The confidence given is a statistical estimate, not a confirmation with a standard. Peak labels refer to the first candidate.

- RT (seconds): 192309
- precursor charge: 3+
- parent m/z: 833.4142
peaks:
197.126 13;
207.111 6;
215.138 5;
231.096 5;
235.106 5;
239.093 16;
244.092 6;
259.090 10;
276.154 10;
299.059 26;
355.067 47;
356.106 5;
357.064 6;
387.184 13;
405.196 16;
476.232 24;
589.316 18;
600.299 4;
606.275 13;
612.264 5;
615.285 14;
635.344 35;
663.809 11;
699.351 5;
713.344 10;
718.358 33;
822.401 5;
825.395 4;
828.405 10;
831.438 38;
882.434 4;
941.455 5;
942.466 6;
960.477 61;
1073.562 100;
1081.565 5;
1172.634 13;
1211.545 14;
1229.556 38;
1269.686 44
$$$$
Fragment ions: y2 276.154, y3 405.196, y4 476.232, y5 589.316, y6 718.358, y7 831.438, y8 960.477, y9 1073.562, y10 1172.634, y11 1269.686, y11^2 635.344, b2 259.090, b8 941.455, b11 1229.556, b11^2 615.285, b12^2 663.809, b13^2 713.344, y3-18 387.184, y8-18 942.466, b3-18 356.106, b5-18 612.264, b7-18 822.401, b11-18 1211.545, b11-18^2 606.275, b15-18^2 825.395, b16-17^2 882.434, a2 231.096, PV internal 197.126, LT internal 215.138, DQ internal 244.092, PLTSSN internal 600.299
Proposed peptide: EEDQKPLTSSNPVLELELAEEK
Est. probability: 99%
Theoretical neutral mass: 2497.2435 Da
Precursor error: -9.1 ppm
Source protein: Pre-mRNA-splicing factor 18 (PRPF18, Q99633)
Location: 53-74
Organism: Homo sapiens
Observed mass: 2497.221 Da
Residues whose order the peaks leave open: D3-T8, S9-N11, E21-K22

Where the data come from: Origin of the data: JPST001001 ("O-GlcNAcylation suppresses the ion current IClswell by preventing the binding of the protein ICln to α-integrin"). The sample analysed here came from Homo sapiens. Digestion: trypsin. Data acquired on Q Exactive.